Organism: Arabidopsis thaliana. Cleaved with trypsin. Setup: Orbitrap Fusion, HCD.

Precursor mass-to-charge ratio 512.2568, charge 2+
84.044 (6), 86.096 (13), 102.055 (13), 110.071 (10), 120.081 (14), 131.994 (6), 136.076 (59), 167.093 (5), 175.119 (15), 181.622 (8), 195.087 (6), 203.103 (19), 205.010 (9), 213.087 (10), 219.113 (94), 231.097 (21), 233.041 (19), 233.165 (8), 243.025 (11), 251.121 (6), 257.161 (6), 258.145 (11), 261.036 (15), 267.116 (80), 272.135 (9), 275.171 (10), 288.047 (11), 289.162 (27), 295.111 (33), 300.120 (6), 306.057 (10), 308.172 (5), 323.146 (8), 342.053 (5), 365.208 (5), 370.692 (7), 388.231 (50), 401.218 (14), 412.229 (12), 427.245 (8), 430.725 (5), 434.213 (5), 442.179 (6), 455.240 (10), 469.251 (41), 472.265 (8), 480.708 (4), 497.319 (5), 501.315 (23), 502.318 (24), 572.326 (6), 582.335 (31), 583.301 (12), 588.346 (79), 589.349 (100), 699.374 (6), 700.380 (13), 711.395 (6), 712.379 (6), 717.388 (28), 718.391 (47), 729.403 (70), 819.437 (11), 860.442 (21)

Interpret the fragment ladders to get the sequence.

Precursor m/z 512.2568, charge 2+, neutral mass 1022.499 Da.

y ladder (C-terminus first), start = water + proton (19.018):
y2 275.171: +256.153 = a gap (could be K + Q, in either order)
y3 412.229: +137.058 = H
y4 469.251: +57.022 = G
y5 582.335: +113.084 = L/I
y6 729.403: +147.068 = F
y7 860.442: +131.039 = M
Delta mass, final y ion to intact peptide (MH+): 163.06 = Y

In the b series, reading runs from the N-terminus and begins at a proton (1.007):
b2 295.111: +294.104 = a gap (could be F + M(+15.99), or M + Y, in either order)
b3 442.179: +147.068 = F

These steps get as far as YMFLGH(256.153 Da), leaving the gaps open. L is written for L/I.

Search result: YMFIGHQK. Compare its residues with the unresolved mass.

Gap 256.153 -> QK (256.154)
Its calculated mass is 1022.501 Da, and the precursor gives 1022.499.

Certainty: near certain
What each peak is: 267.116 (a2) | 729.403 (y6) | 136.076 (imm(Y)) | 469.251 (y4) | 295.111 (b2) | 582.335 (y5) | 860.442 (y7) | 120.081 (imm(F)) | 86.096 (imm(L/I)) | 412.229 (y3) | 258.145 (y2-NH3) | 275.171 (y2) | 455.240 (int. FIGH) | 110.071 (imm(H)) | 323.146 (int. GHQ) | 257.161 (y2-H2O) | 84.044 (imm(Q-NH3)) | 442.179 (b3) | 712.379 (y6-NH3) | 308.172 (int. IGH) | 365.208 (y6(2+)) | 430.725 (y7(2+))